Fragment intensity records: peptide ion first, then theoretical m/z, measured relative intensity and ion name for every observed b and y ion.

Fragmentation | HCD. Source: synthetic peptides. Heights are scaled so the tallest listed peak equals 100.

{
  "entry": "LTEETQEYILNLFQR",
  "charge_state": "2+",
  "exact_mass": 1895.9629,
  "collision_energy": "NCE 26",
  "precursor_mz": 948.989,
  "mz_values": [175.119,215.139,303.178,344.182,450.246,473.224,563.330,574.272,677.373,702.330,790.457,831.373,903.541,994.436,1066.604,1107.520,1195.647,1323.706,1424.753,1447.731,1553.796,1682.838],
  "intensity_values": [15,13,18,6,48,18,24,10,67,10,100,19,61,19,85,16,71,48,43,6,13,6],
  "assignment": ["y1","b2","y2","b3","y3","b4","y4","b5","y5","b6","y6","b7","y7","b8","y8","b9","y9","y10","y11","b12","y12","y13"]
}

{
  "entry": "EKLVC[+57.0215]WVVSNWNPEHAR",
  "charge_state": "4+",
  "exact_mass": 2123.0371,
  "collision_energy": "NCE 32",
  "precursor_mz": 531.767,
  "mz_values": [175.119,246.156,258.145,305.159,362.180,371.229,383.215,403.863,408.707,455.220,458.241,470.297,512.241,552.256,555.757,605.292,609.310,630.328,654.826,723.353,816.407,909.433,915.476,1023.476,1110.508,1209.576],
  "intensity_values": [12,7,7,8,3,6,14,1,3,9,3,5,16,2,45,48,100,11,9,37,20,15,8,5,7,2],
  "assignment": ["y1","y2","b2","y5²⁺","y6²⁺","b3","y3","y10³⁺","b6²⁺","y7²⁺","b7²⁺","b4","y8²⁺","y13³⁺","y9²⁺","y10²⁺","y5","b5","y11²⁺","y6","b6","y7","b7","y8","y9","y10"]
}

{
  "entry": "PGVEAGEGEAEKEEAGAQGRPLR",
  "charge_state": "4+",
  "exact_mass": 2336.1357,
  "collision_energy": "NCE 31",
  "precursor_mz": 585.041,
  "mz_values": [155.081,175.119,254.150,383.193,385.256,427.751,437.909,454.230,463.270,480.923,504.602,511.251,527.791,566.624,592.313,609.638,628.645,640.294,652.324,695.338,720.881,728.361,747.368,756.400,820.921,826.358,849.432,897.395,913.953,942.464,977.982,1042.504],
  "intensity_values": [66,28,31,23,5,8,12,9,24,8,22,7,36,32,66,13,69,13,100,73,31,23,46,39,12,10,47,7,11,45,26,13],
  "assignment": ["b2","y1","b3","b4","y3","y8²⁺","y12³⁺","b5","y9²⁺","y13³⁺","y14³⁺","b6","y10²⁺","y16³⁺","y11²⁺","y17³⁺","y18³⁺","b7","y19³⁺","y20³⁺","y13²⁺","y21³⁺","y22³⁺","y14²⁺","y15²⁺","b9","y16²⁺","b10","y17²⁺","y18²⁺","y19²⁺","y20²⁺"]
}

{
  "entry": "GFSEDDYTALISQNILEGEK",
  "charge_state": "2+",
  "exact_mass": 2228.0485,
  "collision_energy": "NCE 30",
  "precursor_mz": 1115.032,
  "mz_values": [147.113,205.097,292.129,333.177,462.219,575.304,688.388,802.430,930.489,1017.521,1099.458,1130.605,1243.689,1314.726,1415.774],
  "intensity_values": [6,8,10,24,26,28,7,15,9,100,7,52,39,37,33],
  "assignment": ["y1","b2","b3","y3","y4","y5","y6","y7","y8","y9","b10","y10","y11","y12","y13"]
}

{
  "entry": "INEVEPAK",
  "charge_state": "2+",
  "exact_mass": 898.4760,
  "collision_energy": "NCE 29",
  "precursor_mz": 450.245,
  "mz_values": [147.113,218.150,228.134,315.203,357.177,393.703,444.245,456.245,543.314,672.356,682.341,786.399],
  "intensity_values": [12,7,26,100,9,1,22,1,27,54,2,89],
  "assignment": ["y1","y2","b2","y3","b3","y7²⁺","y4","b4","y5","y6","b6","y7"]
}

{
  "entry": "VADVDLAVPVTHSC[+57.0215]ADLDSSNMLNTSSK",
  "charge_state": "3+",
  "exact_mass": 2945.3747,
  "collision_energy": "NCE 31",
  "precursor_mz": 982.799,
  "mz_values": [147.113,171.113,234.145,286.140,321.177,385.208,422.225,500.235,536.267,613.319,649.352,684.356,780.392,894.435,933.901,981.467,984.425,1068.499,1082.486,1084.002,1132.020,1167.539,1183.526,1224.081,1296.610,1411.637,1482.674,1642.705,1729.737],
  "intensity_values": [6,35,10,100,17,12,23,18,36,11,20,15,7,9,18,13,22,23,73,15,14,11,17,5,11,11,5,7,16],
  "assignment": ["y1","b2","y2","b3","y3","b4","y4","b5","y5","b6","y6","b7","y7","y8","y17²⁺","y9","y18²⁺","y10","y20²⁺","b21²⁺","y21²⁺","y22²⁺","y11","y23²⁺","y12","y13","y14","y15","y16"]
}

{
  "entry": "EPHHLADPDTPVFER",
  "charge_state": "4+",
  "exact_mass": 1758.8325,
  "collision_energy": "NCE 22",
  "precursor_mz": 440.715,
  "mz_values": [175.119,226.119,304.162,324.179,374.703,400.688,432.217,451.230,506.728,550.298,557.252,605.778,647.351,800.369],
  "intensity_values": [8,8,8,54,2,2,6,100,16,35,38,3,32,4],
  "assignment": ["y1","y3²⁺","y2","y5²⁺","y6²⁺","b7²⁺","y7²⁺","y3","b9²⁺","y4","b10²⁺","b11²⁺","y5","b7"]
}

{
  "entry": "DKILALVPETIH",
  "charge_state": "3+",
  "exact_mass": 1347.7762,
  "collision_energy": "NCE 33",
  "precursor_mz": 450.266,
  "mz_values": [156.077,244.129,269.161,298.656,357.213,370.208,470.297,499.251,541.334,596.304,654.419,695.372,753.487],
  "intensity_values": [100,6,17,84,12,18,7,15,42,70,48,2,3],
  "assignment": ["y1","b2","y2","y5²⁺","b3","y3","b4","y4","b5","y5","b6","y6","b7"]
}

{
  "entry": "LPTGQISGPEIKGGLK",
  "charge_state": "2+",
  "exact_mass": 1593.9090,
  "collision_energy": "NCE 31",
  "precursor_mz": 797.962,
  "mz_values": [147.113,211.144,260.197,312.192,317.218,369.213,374.240,497.272,502.335,549.830,610.356,615.419,639.856,642.370,668.367,692.893,697.388,724.909,741.420,754.409,841.514,898.536,980.505,985.568,1093.589,1098.652,1221.684,1226.710,1278.705,1283.732,1384.779,1481.832],
  "intensity_values": [6,15,4,9,4,8,28,43,20,1,21,12,1,12,4,13,7,1,87,5,21,41,12,100,8,41,3,6,1,19,21,1],
  "assignment": ["y1","b2","y2","b3","y3","b4","y4","b5","y5","y11²⁺","b6","y6","b13²⁺","y13²⁺","b14²⁺","y14²⁺","b7","b15²⁺","y15²⁺","b8","y8","y9","b10","y10","b11","y11","b12","y12","b13","y13","y14","y15"]
}